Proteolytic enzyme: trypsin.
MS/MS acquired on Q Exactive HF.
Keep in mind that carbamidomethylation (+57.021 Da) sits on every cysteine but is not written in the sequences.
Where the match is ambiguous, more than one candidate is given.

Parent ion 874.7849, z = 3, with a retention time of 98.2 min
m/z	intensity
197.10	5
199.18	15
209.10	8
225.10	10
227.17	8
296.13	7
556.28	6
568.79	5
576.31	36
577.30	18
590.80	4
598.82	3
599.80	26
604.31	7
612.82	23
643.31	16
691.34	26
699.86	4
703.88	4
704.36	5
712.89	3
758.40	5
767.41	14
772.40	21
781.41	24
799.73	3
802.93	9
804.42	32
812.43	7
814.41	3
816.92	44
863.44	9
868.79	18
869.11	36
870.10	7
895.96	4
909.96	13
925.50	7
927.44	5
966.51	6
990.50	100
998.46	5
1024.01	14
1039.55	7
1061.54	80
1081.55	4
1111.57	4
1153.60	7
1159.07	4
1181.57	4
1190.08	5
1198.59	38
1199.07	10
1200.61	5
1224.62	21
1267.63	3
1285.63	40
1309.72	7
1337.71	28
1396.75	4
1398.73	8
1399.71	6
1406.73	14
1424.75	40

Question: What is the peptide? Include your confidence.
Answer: LLGGGREEINNALSHAWIDNSSLR
P(correct): 99%

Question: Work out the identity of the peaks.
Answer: y8 = 990.50, y9 = 1061.54, b16^2+ = 816.92, b14 = 1424.75, y11 = 1285.63, y10 = 1198.59, p-NH3^3+ = 869.11, y5 = 576.31, y7 = 804.42, b13 = 1337.71, y10^2+ = 599.80, y6 = 691.34, b15^2+ = 781.41, b12^2+ = 612.82, b12 = 1224.62, b15-H2O^2+ = 772.40, p-H2O^3+ = 868.79, b11^2+ = 577.30, y11^2+ = 643.31, a2 = 199.18, b19^2+ = 1024.01, b14-H2O = 1406.73, b17^2+ = 909.96, int(SH) = 225.10, int(HA) = 209.10, y12 = 1398.73, b2 = 227.17, int(SHA) = 296.13, b9 = 925.50, a13 = 1309.72, b11 = 1153.60, b12-NH3^2+ = 604.31, b8 = 812.43, b10 = 1039.55, b18^2+ = 966.51, b14-NH3^2+ = 704.36, int(SH-CO) = 197.10, b11-NH3^2+ = 568.79, y22-NH3^2+ = 1190.08, y12^2+ = 699.86, a14 = 1396.75, y10-NH3 = 1181.57, y10-H2O^2+ = 590.80, b14-H2O^2+ = 703.88, b22-H2O^2+ = 1159.07, y11-H2O = 1267.63, b14^2+ = 712.89